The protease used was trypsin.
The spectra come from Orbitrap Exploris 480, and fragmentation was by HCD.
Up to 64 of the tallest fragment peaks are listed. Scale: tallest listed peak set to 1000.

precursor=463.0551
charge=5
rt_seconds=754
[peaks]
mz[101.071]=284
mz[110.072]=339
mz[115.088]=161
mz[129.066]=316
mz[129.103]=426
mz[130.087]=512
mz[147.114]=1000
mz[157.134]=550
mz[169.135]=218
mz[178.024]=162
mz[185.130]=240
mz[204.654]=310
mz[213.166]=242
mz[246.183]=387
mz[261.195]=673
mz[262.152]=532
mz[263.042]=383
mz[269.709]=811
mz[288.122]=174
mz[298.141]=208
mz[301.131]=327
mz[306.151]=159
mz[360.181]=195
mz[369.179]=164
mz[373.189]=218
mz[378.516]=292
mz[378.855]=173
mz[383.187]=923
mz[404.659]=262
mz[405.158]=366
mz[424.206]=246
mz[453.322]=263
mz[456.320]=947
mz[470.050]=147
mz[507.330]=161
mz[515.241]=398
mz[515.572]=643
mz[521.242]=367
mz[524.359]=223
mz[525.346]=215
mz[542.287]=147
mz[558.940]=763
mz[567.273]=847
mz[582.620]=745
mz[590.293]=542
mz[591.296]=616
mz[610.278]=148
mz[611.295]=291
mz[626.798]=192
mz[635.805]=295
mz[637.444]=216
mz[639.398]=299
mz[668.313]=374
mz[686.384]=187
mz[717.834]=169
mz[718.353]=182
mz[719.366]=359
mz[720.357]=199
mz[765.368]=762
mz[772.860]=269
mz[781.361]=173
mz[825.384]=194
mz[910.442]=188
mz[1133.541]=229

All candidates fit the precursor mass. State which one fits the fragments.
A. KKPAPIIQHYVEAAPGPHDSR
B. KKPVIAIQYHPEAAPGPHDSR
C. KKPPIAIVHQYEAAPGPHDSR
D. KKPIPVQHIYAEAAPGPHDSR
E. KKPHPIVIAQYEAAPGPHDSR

B; KKPVIAIQYHPEAAPGPHDSR. How many b and y ions match? 8 for A, 18 for B, 7 for C, 9 for D and 7 for E.

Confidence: near certain
Annotated peaks: 101.07 imm(Q); 110.07 imm(H); 129.10 b2 2+; 262.15 y2; 298.14 internal PEA; 306.15 y5 2+; 369.18 internal PEAA; 378.52 y11 3+; 383.19 y7 2+; 424.21 y12 3+; 453.32 b4; 521.24 y14 3+; 558.94 y15 3+; 567.27 y11 2+; 582.62 y16 3+; 611.30 y5; 626.80 y12-H2O 2+; 635.81 y12 2+; 637.44 b6; 668.31 y6; 765.37 y7; 772.86 y14-NH3 2+; 781.36 y14 2+; 1133.54 y11